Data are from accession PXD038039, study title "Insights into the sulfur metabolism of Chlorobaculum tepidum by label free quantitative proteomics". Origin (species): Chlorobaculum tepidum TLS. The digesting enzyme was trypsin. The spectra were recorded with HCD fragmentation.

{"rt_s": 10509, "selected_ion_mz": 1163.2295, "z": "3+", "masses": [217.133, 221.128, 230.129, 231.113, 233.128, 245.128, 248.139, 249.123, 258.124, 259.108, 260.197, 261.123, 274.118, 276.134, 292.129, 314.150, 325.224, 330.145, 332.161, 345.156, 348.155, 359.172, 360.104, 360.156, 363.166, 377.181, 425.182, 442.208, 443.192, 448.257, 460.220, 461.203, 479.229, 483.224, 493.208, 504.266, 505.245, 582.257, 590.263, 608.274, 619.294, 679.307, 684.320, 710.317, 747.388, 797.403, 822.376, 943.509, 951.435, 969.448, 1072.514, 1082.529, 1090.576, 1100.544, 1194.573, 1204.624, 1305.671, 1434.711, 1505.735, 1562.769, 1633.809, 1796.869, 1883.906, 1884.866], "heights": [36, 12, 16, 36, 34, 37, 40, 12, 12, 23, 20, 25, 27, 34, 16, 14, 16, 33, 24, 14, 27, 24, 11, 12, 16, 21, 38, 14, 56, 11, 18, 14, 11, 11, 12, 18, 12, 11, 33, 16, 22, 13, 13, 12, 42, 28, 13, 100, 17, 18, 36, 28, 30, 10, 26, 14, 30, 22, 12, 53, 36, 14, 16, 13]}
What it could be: {"QFTTFAGSFIPFPYSYAGAETNFPVKDDEIK": "99%"}
Modifications: none; Backbone bonds with an ion: 18 of 30; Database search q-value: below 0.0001; Source protein: Peptidyl-prolyl cis-trans isomerase, PpiC-type (CT0203, Q8KFW7); Residues: 197-227; Neutral mass: 3486.667 Da
Explained peaks: y2 at 260.197; y4 at 504.266; y5 at 619.294; y6 at 747.388; y8 at 943.509; y9 at 1090.576; y10 at 1204.624; y11 at 1305.671; y12 at 1434.711; y13 at 1505.735; y14 at 1562.769; y15 at 1633.809; y16 at 1796.869; y17 at 1883.906; y19²⁺ at 1072.514; y21²⁺ at 1194.573; b2 at 276.134; b3 at 377.181; b10 at 1100.544; b2-H2O at 258.124; b2-NH3 at 259.108; b3-H2O at 359.172; b3-NH3 at 360.156; b4-H2O at 460.220; b4-NH3 at 461.203; b5-NH3 at 608.274; b6-NH3 at 679.307; b8-H2O at 822.376; b9-H2O at 969.448; b10-H2O at 1082.529; a2 at 248.139; int. PF-CO at 217.133; int. FT-CO at 221.128; int. FT-H2O at 231.113; int. PY-CO at 233.128; int. PF at 245.128; int. FT at 249.123; int. PY at 261.123; int. GSF-H2O at 274.118; int. GSF at 292.129; int. PVK at 325.224; int. PYS-H2O at 330.145; int. TNF-H2O at 345.156; int. PYS at 348.155; int. DDE at 360.104; int. TNF at 363.166; int. PFPY at 505.245; int. PYSYA at 582.257; int. PVKDDE at 684.320